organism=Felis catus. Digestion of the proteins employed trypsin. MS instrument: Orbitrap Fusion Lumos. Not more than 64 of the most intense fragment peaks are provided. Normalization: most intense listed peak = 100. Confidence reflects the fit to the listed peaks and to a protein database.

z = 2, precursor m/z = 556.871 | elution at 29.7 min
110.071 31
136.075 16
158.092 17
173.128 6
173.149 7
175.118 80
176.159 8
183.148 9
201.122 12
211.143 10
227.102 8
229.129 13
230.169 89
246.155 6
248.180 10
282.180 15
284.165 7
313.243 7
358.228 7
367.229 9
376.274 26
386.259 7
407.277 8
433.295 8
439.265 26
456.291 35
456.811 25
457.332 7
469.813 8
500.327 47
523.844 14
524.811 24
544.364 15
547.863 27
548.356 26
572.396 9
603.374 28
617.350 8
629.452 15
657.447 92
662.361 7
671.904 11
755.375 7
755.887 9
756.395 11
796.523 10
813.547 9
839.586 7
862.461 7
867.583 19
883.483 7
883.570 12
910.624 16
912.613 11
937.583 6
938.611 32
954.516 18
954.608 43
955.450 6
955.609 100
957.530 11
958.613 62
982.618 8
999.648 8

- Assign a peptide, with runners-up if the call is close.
  LSVK(+229.16)PLAR
Probability: 99%

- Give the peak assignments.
  y1-NH3+ (158.092), a2+ (173.128), y1+ (175.118), internal PL-CO (183.148), b2+ (201.122), internal PL (211.143), y2-NH3+ (229.129), intact tag (230.169), y2+ (246.155), b3-H2O+ (282.180), y5++ (407.277), y4-NH3+ (439.265), y4+ (456.291), y6++ (456.811), internal VK(+229.16) (457.332), b7++ (469.813), y7++ (500.327), internal SVK(+229.16) (544.364), p-H2O++ (547.863), p-NH3++ (548.356), a4+ (629.452), b4+ (657.447), y5-NH3+ (796.523), y5+ (813.547), a6+ (839.586), b6+ (867.583), a7+ (910.624), y6+ (912.613), b7+ (938.611), y7-NH3+ (982.618), y7+ (999.648)

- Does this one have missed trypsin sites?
  Missed sites: 0.